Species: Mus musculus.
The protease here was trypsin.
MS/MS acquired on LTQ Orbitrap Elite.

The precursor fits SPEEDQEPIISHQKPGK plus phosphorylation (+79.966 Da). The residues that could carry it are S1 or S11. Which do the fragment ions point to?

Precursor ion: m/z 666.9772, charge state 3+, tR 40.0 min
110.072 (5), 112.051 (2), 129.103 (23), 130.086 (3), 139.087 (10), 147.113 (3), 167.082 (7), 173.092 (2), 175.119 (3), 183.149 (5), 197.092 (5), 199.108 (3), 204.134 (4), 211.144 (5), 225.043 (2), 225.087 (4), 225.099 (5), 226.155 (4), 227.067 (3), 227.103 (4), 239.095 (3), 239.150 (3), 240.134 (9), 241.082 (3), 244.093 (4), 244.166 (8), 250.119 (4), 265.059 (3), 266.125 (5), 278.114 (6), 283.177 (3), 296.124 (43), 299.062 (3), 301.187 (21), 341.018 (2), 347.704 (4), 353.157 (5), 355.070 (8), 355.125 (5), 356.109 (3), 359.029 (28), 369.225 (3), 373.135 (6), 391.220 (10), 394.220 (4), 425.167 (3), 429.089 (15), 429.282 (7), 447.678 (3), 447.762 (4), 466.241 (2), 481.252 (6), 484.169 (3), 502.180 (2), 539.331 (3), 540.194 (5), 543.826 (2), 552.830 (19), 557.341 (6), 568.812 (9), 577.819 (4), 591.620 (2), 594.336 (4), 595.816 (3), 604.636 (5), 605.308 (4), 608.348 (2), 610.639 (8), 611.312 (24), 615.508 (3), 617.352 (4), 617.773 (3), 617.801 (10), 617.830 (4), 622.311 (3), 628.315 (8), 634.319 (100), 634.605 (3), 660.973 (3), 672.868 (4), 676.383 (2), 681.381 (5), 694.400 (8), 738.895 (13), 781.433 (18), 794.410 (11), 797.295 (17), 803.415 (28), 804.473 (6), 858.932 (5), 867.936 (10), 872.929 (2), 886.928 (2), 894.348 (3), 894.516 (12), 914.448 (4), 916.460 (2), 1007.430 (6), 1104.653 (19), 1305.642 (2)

Position of the modification: S1. Written out: S[+79.9663]PEEDQEPIISHQKPGK. Looking at y(10)++ at 552.830, y(14)++ at 803.415 and y(10)+ at 1104.653, the match is with S1, not with S11.

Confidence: 99%
Assignments: imm H at 110.072, y(1)-H2O+ at 129.103, y(1)-NH3+ at 130.086, y(1)+ at 147.113, b(2)-H3PO4+ at 167.082, internal PI-CO at 183.149, internal PE-CO at 199.108, y(2)+ at 204.134, internal PI at 211.144, internal SH at 225.099, internal KP at 226.155, internal PE at 227.103, internal DQ at 244.093, b(2)+ at 265.059, internal HQ at 266.125, y(3)-H2O+ at 283.177, b(3)-H3PO4+ at 296.124, y(3)+ at 301.187, y(6)++ at 347.704, internal SHQ at 353.157, internal EDQ-H2O at 355.125, internal EDQ at 373.135, y(7)++ at 391.220, internal HQK at 394.220, b(4)-H3PO4+ at 425.167, y(4)+ at 429.282, y(8)++ at 447.762, internal ISHQ at 466.241, internal SHQK at 481.252, internal EEDQ at 502.180, b(5)-H3PO4+ at 540.194, y(10)-H2O++ at 543.826, y(10)++ at 552.830, y(5)+ at 557.341, y(11)-H2O++ at 608.348, y(16)+++ at 611.312, y(11)++ at 617.352, p-H3PO4+++ at 634.319, p-H2O+++ at 660.973, y(12)-NH3++ at 672.868, y(12)++ at 681.381, y(6)+ at 694.400, y(13)++ at 738.895, y(7)+ at 781.433, y(14)-H2O++ at 794.410, b(7)-H3PO4+ at 797.295, y(14)++ at 803.415, y(15)-H2O++ at 858.932, y(15)++ at 867.936, b(8)-H3PO4+ at 894.348, y(8)+ at 894.516, y(16)++ at 916.460, b(9)-H3PO4+ at 1007.430, y(10)+ at 1104.653